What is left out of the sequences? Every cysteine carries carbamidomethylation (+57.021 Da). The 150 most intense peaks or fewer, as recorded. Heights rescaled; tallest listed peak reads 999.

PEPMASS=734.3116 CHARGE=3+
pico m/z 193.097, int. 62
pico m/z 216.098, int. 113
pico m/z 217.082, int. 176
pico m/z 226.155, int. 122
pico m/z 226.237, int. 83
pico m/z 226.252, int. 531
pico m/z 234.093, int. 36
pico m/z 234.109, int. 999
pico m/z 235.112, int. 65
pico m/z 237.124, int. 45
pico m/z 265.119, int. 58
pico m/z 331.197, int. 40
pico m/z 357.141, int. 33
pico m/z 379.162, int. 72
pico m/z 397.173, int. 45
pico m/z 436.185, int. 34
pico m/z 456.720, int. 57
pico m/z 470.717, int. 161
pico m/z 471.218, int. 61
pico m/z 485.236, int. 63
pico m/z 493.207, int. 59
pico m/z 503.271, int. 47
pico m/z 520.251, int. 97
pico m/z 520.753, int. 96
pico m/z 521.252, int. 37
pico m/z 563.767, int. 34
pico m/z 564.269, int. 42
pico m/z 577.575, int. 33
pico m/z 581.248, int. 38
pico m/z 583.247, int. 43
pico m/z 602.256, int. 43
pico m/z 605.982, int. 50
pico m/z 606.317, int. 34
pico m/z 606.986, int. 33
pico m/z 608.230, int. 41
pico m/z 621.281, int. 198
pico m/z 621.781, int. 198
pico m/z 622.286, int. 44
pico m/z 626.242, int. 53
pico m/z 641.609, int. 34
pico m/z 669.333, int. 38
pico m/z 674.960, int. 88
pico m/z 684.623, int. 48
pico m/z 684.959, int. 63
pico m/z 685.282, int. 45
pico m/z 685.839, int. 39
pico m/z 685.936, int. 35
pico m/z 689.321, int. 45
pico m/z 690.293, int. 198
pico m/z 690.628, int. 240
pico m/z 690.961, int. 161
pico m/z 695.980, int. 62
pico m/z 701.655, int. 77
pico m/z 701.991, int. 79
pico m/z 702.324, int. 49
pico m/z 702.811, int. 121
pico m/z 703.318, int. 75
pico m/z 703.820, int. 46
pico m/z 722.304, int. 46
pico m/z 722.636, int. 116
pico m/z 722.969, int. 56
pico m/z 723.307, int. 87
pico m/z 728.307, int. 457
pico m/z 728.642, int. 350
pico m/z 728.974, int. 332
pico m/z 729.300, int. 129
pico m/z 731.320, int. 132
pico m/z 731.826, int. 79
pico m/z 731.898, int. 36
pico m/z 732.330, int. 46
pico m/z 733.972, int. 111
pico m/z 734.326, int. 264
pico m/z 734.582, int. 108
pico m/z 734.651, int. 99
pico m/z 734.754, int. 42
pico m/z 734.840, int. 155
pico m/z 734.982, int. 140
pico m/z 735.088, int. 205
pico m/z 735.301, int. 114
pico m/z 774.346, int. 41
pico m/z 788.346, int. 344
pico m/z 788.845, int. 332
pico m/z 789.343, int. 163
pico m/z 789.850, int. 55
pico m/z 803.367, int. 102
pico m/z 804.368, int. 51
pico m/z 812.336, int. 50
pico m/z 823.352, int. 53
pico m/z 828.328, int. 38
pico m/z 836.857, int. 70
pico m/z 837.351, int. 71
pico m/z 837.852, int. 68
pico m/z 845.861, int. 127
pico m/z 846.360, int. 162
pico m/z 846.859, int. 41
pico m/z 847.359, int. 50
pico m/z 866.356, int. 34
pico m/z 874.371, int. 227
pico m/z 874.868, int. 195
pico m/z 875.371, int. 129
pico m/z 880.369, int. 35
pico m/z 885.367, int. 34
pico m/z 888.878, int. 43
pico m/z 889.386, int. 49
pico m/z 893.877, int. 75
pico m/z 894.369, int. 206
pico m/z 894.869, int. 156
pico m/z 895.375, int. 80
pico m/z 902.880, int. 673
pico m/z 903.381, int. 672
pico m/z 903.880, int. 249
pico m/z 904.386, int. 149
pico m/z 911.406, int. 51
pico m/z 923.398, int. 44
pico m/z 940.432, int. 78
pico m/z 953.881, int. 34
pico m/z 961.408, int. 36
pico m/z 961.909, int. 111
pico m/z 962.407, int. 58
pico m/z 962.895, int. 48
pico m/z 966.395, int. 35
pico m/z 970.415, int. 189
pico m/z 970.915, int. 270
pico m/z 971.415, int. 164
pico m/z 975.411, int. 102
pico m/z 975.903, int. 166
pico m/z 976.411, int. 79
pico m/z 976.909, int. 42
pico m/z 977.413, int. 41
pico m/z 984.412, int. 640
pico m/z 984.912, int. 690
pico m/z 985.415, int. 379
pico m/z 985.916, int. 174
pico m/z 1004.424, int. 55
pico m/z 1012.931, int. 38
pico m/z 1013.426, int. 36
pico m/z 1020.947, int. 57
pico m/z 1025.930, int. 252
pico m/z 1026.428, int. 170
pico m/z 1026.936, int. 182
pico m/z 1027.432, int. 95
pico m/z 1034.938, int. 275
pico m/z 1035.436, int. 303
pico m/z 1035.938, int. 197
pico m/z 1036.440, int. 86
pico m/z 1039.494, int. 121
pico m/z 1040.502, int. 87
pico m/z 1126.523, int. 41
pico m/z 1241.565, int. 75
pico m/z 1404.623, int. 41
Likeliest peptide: KPGSDNGFHVSDYGNN(deam)GGYTN
Confidence: 0.98
Matched intensity: 69%
Observed mass: 2199.913 Da
Residues whose order the peaks leave open: K1-P2, G3-D5, N6-F8
Interpreted peaks:
  234.109 y2+
  397.173 y3+
  626.242 y6+
  226.155 b2+
  485.236 b5+
  803.367 b8+
  940.432 b9+
  470.717 b9++
  1039.494 b10+
  520.251 b10++
  1126.523 b11+
  563.767 b11++
  1241.565 b12+
  621.281 b12++
  1404.623 b13+
  702.811 b13++
  731.320 b14++
  788.346 b15++
  845.861 b16++
  874.371 b17++
  902.880 b18++
  984.412 b19++
  1034.938 b20++
  216.098 y2-H2O+
  217.082 y2-NH3+
  379.162 y3-H2O+
  436.185 y4-H2O+
  493.207 y5-H2O+
  608.230 y6-H2O+
  923.398 b9-NH3+
  836.857 b16-H2O++
  893.877 b18-H2O++
  894.369 b18-NH3++
  975.411 b19-H2O++
  975.903 b19-NH3++
  1025.930 b20-H2O++
  728.307 p-H2O+++
  237.124 int. YT-CO
  265.119 int. YT
  357.141 int. PGSD
  235.112 y2+ iso1
  471.218 b9++ iso1
  520.753 b10++ iso1
  521.252 b10++ iso2
  564.269 b11++ iso1
  621.781 b12++ iso1
  622.286 b12++ iso2
  703.318 b13++ iso1
  703.820 b13++ iso2
  728.642 p-H2O+++ iso1
  728.974 p-H2O+++ iso2
  731.826 b14++ iso1
  732.330 b14++ iso2
  788.845 b15++ iso1
  789.343 b15++ iso2
  789.850 b15++ iso3
  804.368 b8+ iso1
  846.360 b16++ iso1
  846.859 b16++ iso2
  847.359 b16++ iso3
  874.868 b17++ iso1
  875.371 b17++ iso2
  894.869 b18-NH3++ iso1
  895.375 b18-NH3++ iso2
  903.381 b18++ iso1
  903.880 b18++ iso2
  904.386 b18++ iso3
  976.411 b19-NH3++ iso1
  976.909 b19-NH3++ iso2
  977.413 b19-NH3++ iso3
  984.912 b19++ iso1
  985.415 b19++ iso2
  985.916 b19++ iso3
  1026.428 b20-H2O++ iso1
  1026.936 b20-H2O++ iso2
  1027.432 b20-H2O++ iso3
  1035.436 b20++ iso1
  1035.938 b20++ iso2
  1036.440 b20++ iso3
  1040.502 b10+ iso1

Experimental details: This sample is of Arabidopsis thaliana origin. Conditions of this sample: strain: Col-0; genotype: wild type; material: root; treatment: abscisic acid (ABA); dose: 50 µM; time: 0 min; extract: phosphopeptide enrichment (HAMMOC). Enzymatic digestion was performed using trypsin. Setup: Q Exactive, HCD.